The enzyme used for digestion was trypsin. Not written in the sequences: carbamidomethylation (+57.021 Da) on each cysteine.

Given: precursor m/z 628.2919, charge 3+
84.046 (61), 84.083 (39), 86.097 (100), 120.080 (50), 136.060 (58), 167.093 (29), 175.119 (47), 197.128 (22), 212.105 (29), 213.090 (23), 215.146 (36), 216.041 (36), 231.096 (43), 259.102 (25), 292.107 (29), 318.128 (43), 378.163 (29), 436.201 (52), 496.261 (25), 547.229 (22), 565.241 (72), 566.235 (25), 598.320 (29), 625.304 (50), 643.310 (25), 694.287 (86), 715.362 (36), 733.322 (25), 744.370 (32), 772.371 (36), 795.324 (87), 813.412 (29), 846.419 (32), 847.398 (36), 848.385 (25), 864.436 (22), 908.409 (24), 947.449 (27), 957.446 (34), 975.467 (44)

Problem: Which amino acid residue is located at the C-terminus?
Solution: Arginine [R].

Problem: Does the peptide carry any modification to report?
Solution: None to report.

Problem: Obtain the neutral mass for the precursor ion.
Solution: Applying (m/z − 1.00728) × 3 yields 1881.854 Da.

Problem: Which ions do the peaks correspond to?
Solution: y1 +R 175.119, y3 +TC 436.201, y4 +E 565.241, y5 +E 694.287, y6 +T 795.324, y7 +L 908.409, b5 643.310, b7 +FG 847.398, b8 +Q 975.467, y2-17 318.128, y4-18 547.229, b4-18 496.261, b5-18 625.304, b6-18 772.371, b8-18 957.446, a2 215.146, a8 947.449, internal TE-18 213.090, internal TE 231.096, Imm-E-18 84.046, Imm-L/I 86.097, Imm-F 120.080

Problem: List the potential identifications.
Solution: ELDREFGQLTEETCR - 99%

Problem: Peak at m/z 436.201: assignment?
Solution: The peak at m/z 436.201 comes from y3, that is, the last 3 residues (TCR), charge 1+.

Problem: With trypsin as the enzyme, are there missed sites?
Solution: The peptide has 1, after R4.

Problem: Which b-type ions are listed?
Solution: b5, b7 and b8.

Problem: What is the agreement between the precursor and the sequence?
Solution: Calculation gives m/z 628.2915, hence an error of +0.6 ppm.